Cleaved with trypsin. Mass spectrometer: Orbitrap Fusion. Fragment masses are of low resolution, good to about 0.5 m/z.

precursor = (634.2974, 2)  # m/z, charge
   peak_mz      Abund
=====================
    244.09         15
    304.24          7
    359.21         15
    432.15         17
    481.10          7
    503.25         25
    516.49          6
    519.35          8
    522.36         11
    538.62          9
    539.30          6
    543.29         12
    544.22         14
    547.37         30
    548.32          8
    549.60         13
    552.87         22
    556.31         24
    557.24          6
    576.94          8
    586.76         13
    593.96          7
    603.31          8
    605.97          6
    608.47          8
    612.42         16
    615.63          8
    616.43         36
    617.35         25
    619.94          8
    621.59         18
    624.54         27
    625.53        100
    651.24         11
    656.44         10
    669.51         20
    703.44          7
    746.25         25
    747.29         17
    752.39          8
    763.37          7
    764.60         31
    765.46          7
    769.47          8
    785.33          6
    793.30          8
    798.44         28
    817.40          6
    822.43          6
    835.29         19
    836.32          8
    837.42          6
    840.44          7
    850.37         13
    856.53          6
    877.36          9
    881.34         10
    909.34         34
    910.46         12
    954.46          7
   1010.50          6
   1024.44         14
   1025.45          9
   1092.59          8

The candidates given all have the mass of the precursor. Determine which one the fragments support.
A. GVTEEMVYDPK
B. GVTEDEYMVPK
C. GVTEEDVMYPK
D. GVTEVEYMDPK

Result: A, GVTEEMVYDPK.

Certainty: 0.99
Peak labels:
y2	244.09
y3	359.21
y4	522.36
y9^2+	556.31
y5-18	603.31
y10^2+	605.97
prec-18^2+	625.53
b7	746.25
y6	752.39
y7	881.34
b8	909.34
b8 M+1	910.46
y8	1010.50
b9	1024.44
b9 M+1	1025.45